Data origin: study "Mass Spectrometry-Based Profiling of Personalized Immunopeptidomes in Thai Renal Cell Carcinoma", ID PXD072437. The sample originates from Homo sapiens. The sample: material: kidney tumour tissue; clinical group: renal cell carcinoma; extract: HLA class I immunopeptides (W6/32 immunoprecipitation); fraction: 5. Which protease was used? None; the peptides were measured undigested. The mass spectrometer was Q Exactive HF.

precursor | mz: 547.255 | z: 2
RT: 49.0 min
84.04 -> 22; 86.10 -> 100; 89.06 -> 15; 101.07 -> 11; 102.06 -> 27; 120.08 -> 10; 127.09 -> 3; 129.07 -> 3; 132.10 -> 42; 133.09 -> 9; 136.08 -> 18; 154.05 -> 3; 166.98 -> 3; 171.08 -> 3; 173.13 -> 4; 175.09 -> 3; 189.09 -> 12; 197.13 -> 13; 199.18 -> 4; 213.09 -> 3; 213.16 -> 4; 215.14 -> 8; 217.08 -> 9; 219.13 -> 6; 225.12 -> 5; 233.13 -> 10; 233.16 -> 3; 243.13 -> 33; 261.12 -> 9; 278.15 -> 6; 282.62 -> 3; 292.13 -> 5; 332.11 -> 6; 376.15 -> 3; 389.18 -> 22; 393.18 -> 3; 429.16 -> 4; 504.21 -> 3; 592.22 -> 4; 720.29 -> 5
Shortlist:
* SEDPYQLEL	99%
Intensity explained: 76%; Residues whose order the peaks leave open: S1-E2, L7-E8
Annotation: [(132.10, "y1"), (217.08, "b2"), (332.11, "b3"), (429.16, "b4"), (592.22, "b5"), (720.29, "b6"), (243.13, "y2-H2O"), (189.09, "a2"), (213.09, "DP internal"), (233.13, "PY-CO internal"), (261.12, "PY internal"), (292.13, "YQ internal"), (376.15, "DPY internal"), (389.18, "PYQ internal"), (504.21, "DPYQ internal"), (84.04, "imm E-H2O"), (86.10, "imm L/I"), (101.07, "imm Q"), (102.06, "imm E"), (136.08, "imm Y")]